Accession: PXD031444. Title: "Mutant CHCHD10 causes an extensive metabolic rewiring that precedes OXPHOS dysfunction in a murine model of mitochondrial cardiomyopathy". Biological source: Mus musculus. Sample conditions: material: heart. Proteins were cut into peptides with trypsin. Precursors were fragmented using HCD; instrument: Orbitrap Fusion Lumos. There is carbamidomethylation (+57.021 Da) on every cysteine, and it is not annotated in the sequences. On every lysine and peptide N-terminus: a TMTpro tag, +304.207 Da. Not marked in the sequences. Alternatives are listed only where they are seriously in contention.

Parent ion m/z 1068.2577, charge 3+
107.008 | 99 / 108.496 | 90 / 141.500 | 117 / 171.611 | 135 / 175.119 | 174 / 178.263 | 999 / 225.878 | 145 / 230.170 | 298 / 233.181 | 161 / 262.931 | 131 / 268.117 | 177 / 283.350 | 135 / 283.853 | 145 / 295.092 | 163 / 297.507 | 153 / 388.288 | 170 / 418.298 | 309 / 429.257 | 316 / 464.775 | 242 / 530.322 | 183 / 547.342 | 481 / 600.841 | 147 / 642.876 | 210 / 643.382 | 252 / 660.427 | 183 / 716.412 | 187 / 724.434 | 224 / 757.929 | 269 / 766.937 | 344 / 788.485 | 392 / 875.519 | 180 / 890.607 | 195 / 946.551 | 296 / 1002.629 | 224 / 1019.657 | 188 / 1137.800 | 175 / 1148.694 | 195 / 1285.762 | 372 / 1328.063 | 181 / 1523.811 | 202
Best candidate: LELQSALEEAEASLEHEEGKILR, probability 0.99
Elemental formula: C127[13C]14H234N32[15N]4O47
Calculated mass: 3201.7378 Da
Mass error: +4.2 ppm
Matched intensity: 37%
Bond coverage: 11 of 22
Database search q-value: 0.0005
Order taken from the database: L7-E15, G19-L22
Annotated peaks: 175.12 y1; 418.30 b1; 547.34 b2; 643.38 y8 2+; 660.43 b3; 788.49 b4; 875.52 b5; 890.61 y5; 946.55 b6; 1002.63 y6-NH3; 1019.66 y6; 1148.69 y7; 1285.76 y8